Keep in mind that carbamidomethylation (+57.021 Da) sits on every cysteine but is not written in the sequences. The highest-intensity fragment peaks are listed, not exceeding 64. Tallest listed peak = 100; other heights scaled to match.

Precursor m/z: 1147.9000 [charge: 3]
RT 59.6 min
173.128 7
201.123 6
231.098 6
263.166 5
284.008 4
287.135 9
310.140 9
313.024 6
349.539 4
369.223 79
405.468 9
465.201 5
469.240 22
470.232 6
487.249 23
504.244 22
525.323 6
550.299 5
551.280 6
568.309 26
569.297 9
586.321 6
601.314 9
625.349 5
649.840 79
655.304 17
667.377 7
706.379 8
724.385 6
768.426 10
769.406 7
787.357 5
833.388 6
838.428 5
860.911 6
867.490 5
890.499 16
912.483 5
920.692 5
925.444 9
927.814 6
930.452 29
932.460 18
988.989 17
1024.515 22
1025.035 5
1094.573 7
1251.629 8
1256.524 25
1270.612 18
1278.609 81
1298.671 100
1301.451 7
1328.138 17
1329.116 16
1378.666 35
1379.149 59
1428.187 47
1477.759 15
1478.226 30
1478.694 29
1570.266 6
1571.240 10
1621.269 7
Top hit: KAGPMTVTVGETCTLECKVAGTPELSVEWYK [possible, 60%]
Labelled peaks:
173.128 7 [n/a]
201.123 6 [n/a]
231.098 6 [n/a]
263.166 5 [n/a]
284.008 4 [n/a]
287.135 9 [n/a]
310.140 9 [n/a]
313.024 6 [n/a]
349.539 4 [n/a]
369.223 79 [n/a]
405.468 9 [n/a]
465.201 5 [n/a]
469.240 22 [n/a]
470.232 6 [n/a]
487.249 23 [n/a]
504.244 22 [n/a]
525.323 6 [n/a]
550.299 5 [n/a]
551.280 6 [n/a]
568.309 26 [n/a]
569.297 9 [n/a]
586.321 6 [n/a]
601.314 9 [n/a]
625.349 5 [n/a]
649.840 79 [n/a]
655.304 17 [n/a]
667.377 7 [n/a]
706.379 8 [n/a]
724.385 6 [n/a]
768.426 10 [n/a]
769.406 7 [b8-NH3]
787.357 5 [n/a]
833.388 6 [n/a]
838.428 5 [n/a]
860.911 6 [n/a]
867.490 5 [b9-H2O]
890.499 16 [n/a]
912.483 5 [n/a]
920.692 5 [n/a]
925.444 9 [n/a]
927.814 6 [n/a]
930.452 29 [n/a]
932.460 18 [n/a]
988.989 17 [n/a]
1024.515 22 [n/a]
1025.035 5 [n/a]
1094.573 7 [n/a]
1251.629 8 [y10]
1256.524 25 [n/a]
1270.612 18 [y22-NH3++]
1278.609 81 [n/a]
1298.671 100 [n/a]
1301.451 7 [n/a]
1328.138 17 [n/a]
1329.116 16 [n/a]
1378.666 35 [n/a]
1379.149 59 [y24++]
1428.187 47 [n/a]
1477.759 15 [n/a]
1478.226 30 [n/a]
1478.694 29 [n/a]
1570.266 6 [n/a]
1571.240 10 [n/a]
1621.269 7 [n/a]

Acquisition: This sample is of Homo sapiens origin. Fragmentation technique: HCD.